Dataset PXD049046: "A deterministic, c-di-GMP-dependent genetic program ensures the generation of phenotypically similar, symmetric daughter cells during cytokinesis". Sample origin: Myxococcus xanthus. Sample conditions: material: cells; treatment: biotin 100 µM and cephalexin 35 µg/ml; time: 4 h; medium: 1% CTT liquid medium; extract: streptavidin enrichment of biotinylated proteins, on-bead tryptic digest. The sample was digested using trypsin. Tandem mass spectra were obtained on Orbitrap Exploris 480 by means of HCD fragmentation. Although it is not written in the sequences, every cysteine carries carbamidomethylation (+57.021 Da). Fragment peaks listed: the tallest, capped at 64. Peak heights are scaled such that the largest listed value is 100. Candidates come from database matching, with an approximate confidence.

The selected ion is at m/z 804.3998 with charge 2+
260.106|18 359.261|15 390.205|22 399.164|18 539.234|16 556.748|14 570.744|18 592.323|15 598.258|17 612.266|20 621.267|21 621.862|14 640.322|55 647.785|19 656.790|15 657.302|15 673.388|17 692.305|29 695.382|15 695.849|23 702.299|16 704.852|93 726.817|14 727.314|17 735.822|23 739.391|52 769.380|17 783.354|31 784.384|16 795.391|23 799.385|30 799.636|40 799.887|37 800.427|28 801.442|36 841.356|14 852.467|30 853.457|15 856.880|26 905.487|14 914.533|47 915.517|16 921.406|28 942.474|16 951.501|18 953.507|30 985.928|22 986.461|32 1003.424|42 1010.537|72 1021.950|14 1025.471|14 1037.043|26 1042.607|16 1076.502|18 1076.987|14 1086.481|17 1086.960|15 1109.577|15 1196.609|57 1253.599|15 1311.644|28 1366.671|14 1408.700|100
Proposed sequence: AQPDWGTLVFNFGR
Probability correct: 0.99
Monoisotopic mass: 1606.7892 Da
Error: -2.6 ppm
Share of listed intensity explained: 36%
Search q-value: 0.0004
Annotated peaks: 399.164 -> internal-PDW | 598.258 -> b5 | 640.322 -> y5 | 695.849 -> y12-H2O^2 | 704.852 -> y12^2 | 739.391 -> y6 | 795.391 -> p-H2O^2 | 852.467 -> y7 | 953.507 -> y8 | 1010.537 -> y9 | 1196.609 -> y10 | 1311.644 -> y11 | 1408.700 -> y12